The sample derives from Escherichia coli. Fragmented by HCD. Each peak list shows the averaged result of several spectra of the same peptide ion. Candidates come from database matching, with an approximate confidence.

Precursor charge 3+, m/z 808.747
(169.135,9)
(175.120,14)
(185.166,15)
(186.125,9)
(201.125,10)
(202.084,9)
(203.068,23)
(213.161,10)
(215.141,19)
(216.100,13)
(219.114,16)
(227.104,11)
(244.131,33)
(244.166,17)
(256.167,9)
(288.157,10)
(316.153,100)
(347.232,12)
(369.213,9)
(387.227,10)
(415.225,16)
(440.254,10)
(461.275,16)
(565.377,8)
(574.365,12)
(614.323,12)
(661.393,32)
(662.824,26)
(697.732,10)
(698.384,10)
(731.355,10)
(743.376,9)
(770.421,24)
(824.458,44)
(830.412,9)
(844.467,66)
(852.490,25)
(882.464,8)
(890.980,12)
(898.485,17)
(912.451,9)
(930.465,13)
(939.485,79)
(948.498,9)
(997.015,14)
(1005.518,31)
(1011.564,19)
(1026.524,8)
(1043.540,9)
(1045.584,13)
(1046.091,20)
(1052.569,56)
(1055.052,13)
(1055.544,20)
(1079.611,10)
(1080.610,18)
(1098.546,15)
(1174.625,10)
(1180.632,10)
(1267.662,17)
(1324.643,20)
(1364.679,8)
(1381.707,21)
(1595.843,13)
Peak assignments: 185.166 [int. LV-CO] | 186.125 [int. GK] | 201.125 [int. SL] | 202.084 [int. NS] | 203.068 [b2] | 213.161 [int. LV] | 215.141 [int. TI] | 216.100 [int. SQ] | 288.157 [a3] | 316.153 [b3] | 347.232 [y3] | 387.227 [a4] | 415.225 [b4] | 461.275 [y4] | 574.365 [y5] | 661.393 [y6] | 824.458 [y7] | 882.464 [y16-NH3++] | 890.980 [y16++] | 912.451 [b9-H2O] | 930.465 [b9] | 939.485 [y8] | 948.498 [y17++] | 997.015 [y18-NH3++] | 1005.518 [y18++] | 1026.524 [b10-NH3] | 1043.540 [b10] | 1052.569 [y9] | 1055.052 [y19++] | 1055.544 [y19++ isotope] | 1180.632 [y10] | 1267.662 [y11] | 1364.679 [y12-NH3] | 1381.707 [y12] | 1595.843 [y14]
Potential peptides:
  SDLVNDGKTINSQLDYSLNSLK [99%]
PTMs: none
Elemental formula: C103H170N28O39
Monoisotopic mass: 2423.2180 Da
Bonds covered: 17 of 21
Protein's organism: Escherichia coli
Order taken from the database: S1-D2, G7-K8, S20-K22